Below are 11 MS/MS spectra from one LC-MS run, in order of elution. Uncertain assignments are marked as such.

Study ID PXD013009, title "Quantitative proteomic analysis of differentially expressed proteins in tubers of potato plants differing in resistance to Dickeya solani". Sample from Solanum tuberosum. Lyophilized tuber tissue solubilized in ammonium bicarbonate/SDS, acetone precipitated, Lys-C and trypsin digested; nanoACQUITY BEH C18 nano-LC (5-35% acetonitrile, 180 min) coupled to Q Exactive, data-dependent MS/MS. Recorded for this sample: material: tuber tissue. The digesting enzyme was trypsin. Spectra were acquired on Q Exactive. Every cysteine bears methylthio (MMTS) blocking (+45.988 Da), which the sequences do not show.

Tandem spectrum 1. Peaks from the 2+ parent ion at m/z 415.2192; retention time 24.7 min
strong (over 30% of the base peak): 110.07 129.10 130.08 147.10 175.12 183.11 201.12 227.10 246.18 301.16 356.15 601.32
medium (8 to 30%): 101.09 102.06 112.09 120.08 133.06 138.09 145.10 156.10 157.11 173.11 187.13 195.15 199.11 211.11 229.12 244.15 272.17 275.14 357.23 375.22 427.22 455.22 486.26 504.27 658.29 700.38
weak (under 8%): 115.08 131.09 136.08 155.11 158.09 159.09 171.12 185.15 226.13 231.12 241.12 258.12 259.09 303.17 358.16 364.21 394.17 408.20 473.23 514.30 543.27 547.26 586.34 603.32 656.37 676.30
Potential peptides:
1. EVPEEVK - 0.50
Measured neutral mass: 828.424 Da
Explained peaks: y(3) at 375.22, y(4) at 504.27, y(5) at 601.32, y(5)++ at 301.16, y(6) at 700.38, b(2) at 229.12, b(4) at 455.22, y(1)-H2O at 129.10, y(4)-H2O at 486.26, a(1) at 102.06, a(2) at 201.12, a(4) at 427.22, int PEE at 356.15, int EEV at 358.16

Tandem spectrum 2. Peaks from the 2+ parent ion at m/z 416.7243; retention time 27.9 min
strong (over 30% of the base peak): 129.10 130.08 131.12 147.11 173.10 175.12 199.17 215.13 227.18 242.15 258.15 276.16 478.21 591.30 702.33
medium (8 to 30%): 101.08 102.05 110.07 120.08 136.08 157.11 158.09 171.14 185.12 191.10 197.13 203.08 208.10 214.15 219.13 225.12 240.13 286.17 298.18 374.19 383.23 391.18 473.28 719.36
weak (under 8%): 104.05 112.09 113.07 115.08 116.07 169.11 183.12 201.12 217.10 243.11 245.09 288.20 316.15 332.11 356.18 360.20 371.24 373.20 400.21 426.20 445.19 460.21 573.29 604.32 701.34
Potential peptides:
1. LQLSDEK - 0.95
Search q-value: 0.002; Measured neutral mass: 831.434 Da
Explained peaks: y(2) at 276.16, y(3) at 391.18, y(4) at 478.21, y(5) at 591.30, y(6) at 719.36, b(2) at 242.15, y(2)-H2O at 258.15, y(6)-H2O at 701.34, y(6)-NH3 at 702.33, b(2)-NH3 at 225.12, a(2) at 214.15, int LSD at 316.15, int SDE at 332.11, int LSDE at 445.19, imm(E) at 102.05

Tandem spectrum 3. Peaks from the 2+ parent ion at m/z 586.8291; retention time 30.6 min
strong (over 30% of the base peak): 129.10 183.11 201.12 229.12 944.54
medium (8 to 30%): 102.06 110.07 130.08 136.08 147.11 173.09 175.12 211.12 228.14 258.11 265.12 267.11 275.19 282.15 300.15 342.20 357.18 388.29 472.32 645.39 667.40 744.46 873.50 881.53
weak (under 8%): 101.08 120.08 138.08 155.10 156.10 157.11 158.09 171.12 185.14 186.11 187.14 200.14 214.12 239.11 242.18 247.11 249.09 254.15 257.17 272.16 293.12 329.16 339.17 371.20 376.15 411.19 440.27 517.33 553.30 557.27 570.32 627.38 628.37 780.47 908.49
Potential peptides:
1. EVAEVQELKK - 0.99
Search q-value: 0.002; Measured neutral mass: 1171.644 Da
Explained peaks: y(1) at 147.11, y(3) at 388.29, y(4) at 517.33, y(5) at 645.39, y(6) at 744.46, y(7) at 873.50, y(8) at 944.54, b(3) at 300.15, y(1)-H2O at 129.10, y(5)-H2O at 627.38, y(5)-NH3 at 628.37, b(3)-H2O at 282.15, b(4)-H2O at 411.19, a(1) at 102.06, int EVQ at 357.18

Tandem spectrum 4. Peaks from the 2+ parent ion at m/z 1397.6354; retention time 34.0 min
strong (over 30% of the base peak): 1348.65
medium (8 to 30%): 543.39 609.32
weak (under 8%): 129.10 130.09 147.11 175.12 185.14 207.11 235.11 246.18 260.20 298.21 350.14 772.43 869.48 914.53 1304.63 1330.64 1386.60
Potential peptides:
1. SPNSDAPCANGVFRFNSDVGPSGTPVR - 0.60
Measured neutral mass: 2793.256 Da
Explained peaks: y(1) at 175.12, y(9) at 869.48

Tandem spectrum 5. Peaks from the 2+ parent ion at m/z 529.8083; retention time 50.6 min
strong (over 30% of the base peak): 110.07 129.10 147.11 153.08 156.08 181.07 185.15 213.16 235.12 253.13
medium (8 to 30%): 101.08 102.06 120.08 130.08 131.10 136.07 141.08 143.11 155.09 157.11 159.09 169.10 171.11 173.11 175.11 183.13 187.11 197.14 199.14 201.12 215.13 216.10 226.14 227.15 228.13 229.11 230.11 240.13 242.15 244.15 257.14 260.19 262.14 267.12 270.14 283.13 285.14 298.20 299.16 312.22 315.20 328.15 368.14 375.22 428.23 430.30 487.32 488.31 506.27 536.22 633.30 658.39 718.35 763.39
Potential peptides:
1. KEEGIELLK - 0.30
2. SLQELLLDK - 0.05
The fragments do not clearly separate these candidates.
Measured neutral mass: 1057.602 Da
Explained peaks for the first candidate: y(2) at 260.19, y(1)-H2O at 129.10, b(2)-H2O at 240.13, b(5)-H2O++ at 270.14

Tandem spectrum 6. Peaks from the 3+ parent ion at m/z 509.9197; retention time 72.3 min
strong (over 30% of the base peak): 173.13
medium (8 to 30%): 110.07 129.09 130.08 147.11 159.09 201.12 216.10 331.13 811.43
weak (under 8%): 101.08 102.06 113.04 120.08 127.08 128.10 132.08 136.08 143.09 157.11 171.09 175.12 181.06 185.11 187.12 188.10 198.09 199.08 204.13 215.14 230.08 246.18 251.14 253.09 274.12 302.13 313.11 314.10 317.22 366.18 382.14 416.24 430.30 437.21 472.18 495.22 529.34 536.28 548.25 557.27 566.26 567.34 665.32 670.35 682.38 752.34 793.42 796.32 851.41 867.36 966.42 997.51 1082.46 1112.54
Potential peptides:
1. SLTNDWEDHLAVK - 0.99
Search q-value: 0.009; Measured neutral mass: 1526.737 Da
Explained peaks: y(1) at 147.11, y(2) at 246.18, y(3) at 317.22, y(4) at 430.30, y(7) at 811.43, y(8) at 997.51, y(9) at 1112.54, b(2) at 201.12, y(7)-H2O at 793.42, y(9)-NH3++ at 548.25, a(2) at 173.13, int TN-H2O at 198.09, int LT at 215.14, int TN at 216.10, int DH at 253.09, int TND-H2O at 313.11, int TND at 331.13, int DHL at 366.18, int EDH at 382.14, int DHLA at 437.21, int EDHL at 495.22, imm(H) at 110.07, imm(W) at 159.09

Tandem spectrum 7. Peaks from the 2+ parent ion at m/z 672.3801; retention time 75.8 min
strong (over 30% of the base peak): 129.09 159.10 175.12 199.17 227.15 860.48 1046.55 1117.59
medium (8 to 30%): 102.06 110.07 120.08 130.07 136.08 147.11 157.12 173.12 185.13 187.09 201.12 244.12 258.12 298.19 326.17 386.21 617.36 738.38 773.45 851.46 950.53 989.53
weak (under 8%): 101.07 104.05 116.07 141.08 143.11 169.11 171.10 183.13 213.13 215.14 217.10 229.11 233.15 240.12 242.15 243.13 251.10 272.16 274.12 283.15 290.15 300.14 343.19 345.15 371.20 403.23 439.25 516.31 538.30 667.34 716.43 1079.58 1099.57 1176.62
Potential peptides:
1. LLAGESGVTLIDR - 0.99
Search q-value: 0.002; Taxon: Solanum tuberosum; Measured neutral mass: 1342.746 Da
Explained peaks: y(1) at 175.12, y(2) at 290.15, y(3) at 403.23, y(4) at 516.31, y(5) at 617.36, y(6) at 716.43, y(7) at 773.45, y(8) at 860.48, y(9) at 989.53, y(10) at 1046.55, y(11) at 1117.59, y(11)-H2O at 1099.57, imm(E) at 102.06

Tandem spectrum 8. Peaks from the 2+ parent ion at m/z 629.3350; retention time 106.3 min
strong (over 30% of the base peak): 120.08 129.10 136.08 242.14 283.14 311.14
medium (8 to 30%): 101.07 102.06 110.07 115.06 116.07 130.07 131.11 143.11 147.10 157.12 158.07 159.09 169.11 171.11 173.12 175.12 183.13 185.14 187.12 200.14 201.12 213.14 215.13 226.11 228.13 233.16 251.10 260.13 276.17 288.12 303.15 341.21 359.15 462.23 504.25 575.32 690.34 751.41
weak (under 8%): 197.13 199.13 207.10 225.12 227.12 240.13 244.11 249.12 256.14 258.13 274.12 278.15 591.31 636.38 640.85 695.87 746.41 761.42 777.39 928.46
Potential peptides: unidentified
Measured neutral mass: 1256.655 Da

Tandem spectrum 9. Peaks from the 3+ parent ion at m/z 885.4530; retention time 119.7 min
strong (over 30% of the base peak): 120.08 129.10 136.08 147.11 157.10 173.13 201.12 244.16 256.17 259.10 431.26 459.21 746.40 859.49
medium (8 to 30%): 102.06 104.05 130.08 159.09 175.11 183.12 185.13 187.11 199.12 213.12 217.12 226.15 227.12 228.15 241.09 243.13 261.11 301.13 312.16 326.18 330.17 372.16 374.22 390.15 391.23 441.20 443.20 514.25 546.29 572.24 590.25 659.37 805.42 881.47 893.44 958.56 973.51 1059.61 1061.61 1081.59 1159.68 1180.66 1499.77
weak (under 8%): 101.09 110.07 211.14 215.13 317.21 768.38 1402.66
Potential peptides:
1. ILATTGSTCATLGEMVTVLSIDGGGIK - 0.90
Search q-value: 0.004; Taxon: Solanum tuberosum; Measured neutral mass: 2653.337 Da
Explained peaks: y(1) at 147.11, y(3) at 317.21, y(5) at 431.26, y(6) at 546.29, y(7) at 659.37, y(8) at 746.40, y(9) at 859.49, y(10) at 958.56, y(11) at 1059.61, y(1)-H2O at 129.10, imm(E) at 102.06, imm(M) at 104.05

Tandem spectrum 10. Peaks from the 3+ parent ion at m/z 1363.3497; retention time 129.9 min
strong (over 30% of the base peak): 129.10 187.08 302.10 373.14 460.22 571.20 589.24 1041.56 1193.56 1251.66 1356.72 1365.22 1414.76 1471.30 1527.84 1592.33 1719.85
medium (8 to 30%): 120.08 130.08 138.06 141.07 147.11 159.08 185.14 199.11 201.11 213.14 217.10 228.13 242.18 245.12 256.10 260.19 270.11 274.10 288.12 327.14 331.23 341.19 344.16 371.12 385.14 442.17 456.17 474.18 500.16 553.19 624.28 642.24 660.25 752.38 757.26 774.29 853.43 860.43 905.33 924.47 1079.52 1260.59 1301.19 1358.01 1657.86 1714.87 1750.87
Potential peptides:
1. ADDASEANMELLVQVGENLLKKPVSKDNPETYEEALK - 0.99
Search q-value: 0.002; Measured neutral mass: 4087.027 Da
Explained peaks: y(1) at 147.11, y(2) at 260.19, y(3) at 331.23, y(6) at 752.38, y(7) at 853.43, y(9) at 1079.52, y(10) at 1193.56, y(15) at 1719.85, y(15)++ at 860.43, y(16)++ at 924.47, y(22)++ at 1251.66, y(23)++ at 1301.19, y(24)++ at 1365.22, y(25)++ at 1414.76, y(26)++ at 1471.30, y(27)++ at 1527.84, b(3) at 302.10, b(4) at 373.14, b(7) at 660.25, b(8) at 774.29, b(9) at 905.33, y(1)-H2O at 129.10, y(24)-NH3++ at 1356.72, b(6)-H2O at 571.20, b(7)-H2O at 642.24, b(8)-NH3 at 757.26, a(3) at 274.10, int ASE at 288.12, int DNPE at 456.17

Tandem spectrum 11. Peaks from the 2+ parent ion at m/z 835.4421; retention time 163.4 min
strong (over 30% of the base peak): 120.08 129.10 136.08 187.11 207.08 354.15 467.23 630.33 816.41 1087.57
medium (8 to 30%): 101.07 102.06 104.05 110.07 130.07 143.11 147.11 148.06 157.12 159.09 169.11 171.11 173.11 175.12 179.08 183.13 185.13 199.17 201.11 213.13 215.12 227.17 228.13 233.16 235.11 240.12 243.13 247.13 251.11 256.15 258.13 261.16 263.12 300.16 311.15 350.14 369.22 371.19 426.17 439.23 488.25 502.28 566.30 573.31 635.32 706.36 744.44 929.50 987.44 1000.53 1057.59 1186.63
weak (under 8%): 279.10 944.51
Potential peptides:
1. LEAGLGELQQIVEDR - 0.25
Measured neutral mass: 1668.870 Da
Explained peaks: y(1) at 175.12, y(8) at 1000.53, b(2) at 243.13, b(4) at 371.19, imm(Q) at 101.07, imm(E) at 102.06